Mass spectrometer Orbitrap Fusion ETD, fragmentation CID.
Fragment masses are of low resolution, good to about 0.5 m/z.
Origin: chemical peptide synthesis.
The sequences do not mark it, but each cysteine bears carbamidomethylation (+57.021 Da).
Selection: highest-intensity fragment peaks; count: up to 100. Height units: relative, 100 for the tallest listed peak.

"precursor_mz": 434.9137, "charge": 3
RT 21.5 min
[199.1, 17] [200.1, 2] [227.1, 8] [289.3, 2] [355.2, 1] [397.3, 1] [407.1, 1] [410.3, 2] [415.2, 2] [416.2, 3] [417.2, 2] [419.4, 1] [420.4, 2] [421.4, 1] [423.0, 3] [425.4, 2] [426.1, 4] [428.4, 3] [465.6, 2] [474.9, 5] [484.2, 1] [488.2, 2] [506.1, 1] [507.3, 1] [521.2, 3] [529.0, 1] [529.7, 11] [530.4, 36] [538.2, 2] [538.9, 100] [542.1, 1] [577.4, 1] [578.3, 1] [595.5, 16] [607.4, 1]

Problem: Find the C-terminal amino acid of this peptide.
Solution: Lysine [K].

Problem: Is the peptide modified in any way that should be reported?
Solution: No, there is none to report.

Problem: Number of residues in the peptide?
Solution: Residue count: 11.

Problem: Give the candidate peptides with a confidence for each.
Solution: LIQELETSNKK
Match confidence: secure, 99%

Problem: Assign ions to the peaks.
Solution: [(199.1, "a2"), (227.1, "b2"), (474.9, "y8^2"), (529.7, "y9-H2O^2"), (538.9, "y9^2"), (595.5, "y10^2")]